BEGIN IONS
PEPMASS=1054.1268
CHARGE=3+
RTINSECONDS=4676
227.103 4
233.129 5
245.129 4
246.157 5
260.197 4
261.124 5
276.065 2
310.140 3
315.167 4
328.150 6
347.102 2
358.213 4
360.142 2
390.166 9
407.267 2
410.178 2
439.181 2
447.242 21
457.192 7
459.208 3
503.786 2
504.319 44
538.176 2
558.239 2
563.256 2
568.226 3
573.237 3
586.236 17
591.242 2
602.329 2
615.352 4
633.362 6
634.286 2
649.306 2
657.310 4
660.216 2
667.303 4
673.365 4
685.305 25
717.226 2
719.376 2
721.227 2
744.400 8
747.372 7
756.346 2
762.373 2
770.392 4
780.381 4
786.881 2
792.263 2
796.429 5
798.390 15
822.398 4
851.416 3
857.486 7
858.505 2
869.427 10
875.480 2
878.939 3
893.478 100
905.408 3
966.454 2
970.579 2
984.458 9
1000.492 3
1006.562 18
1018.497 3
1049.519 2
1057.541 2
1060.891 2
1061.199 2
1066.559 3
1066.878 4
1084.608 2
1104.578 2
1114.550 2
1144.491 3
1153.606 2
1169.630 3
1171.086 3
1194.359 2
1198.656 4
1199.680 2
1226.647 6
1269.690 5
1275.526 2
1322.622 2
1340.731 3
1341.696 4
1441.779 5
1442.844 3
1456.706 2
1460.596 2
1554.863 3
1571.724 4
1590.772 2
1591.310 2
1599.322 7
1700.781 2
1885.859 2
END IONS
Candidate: PETEEVLADC[+57.0215]MGQEDDDGYIPYEPFLK
Match confidence: confident
Could also be: none
Modified residues: carbamidomethylation on C10; Error: +0.3 ppm; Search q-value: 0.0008; Measured neutral mass: 3159.359 Da
Peaks accounted for: 260.197 [y2]; 407.267 [y3]; 504.319 [y4]; 633.362 [y5]; 796.429 [y6]; 893.478 [y7]; 447.242 [y7^2+]; 1006.562 [y8]; 503.786 [y8^2+]; 1169.630 [y9]; 1226.647 [y10]; 1456.706 [y12]; 1571.724 [y13]; 1700.781 [y14]; 1885.859 [y16]; 227.103 [b2]; 328.150 [b3]; 457.192 [b4]; 586.236 [b5]; 685.305 [b6]; 798.390 [b7]; 869.427 [b8]; 984.458 [b9]; 1144.491 [b10]; 1275.526 [b11]; 1460.596 [b13]; 615.352 [y5-18]; 310.140 [b3-18]; 439.181 [b4-18]; 568.226 [b5-18]; 780.381 [b7-18]; 851.416 [b8-18]; 966.454 [b9-18]; 558.239 [a5]; 657.310 [a6]; 770.392 [a7]; 233.129 [int. PY-28]; 245.129 [int. PF]; 261.124 [int. PY]; 276.065 [int. DC[+57.0215]]; 347.102 [int. ADC[+57.0215]]; 358.213 [int. PFL]; 360.142 [int. ETE]; 390.166 [int. PYE]; 459.208 [int. TEEV]; 634.286 [int. PYEPF]; 747.372 [int. PYEPFL]

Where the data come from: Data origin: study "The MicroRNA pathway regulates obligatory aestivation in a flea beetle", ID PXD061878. Source organism: Psylliodes chrysocephalus. The sample: material: whole body, adult females (pool of 4). The proteins had been digested by trypsin. For these measurements the instrument was Q Exactive and fragmentation was done by HCD.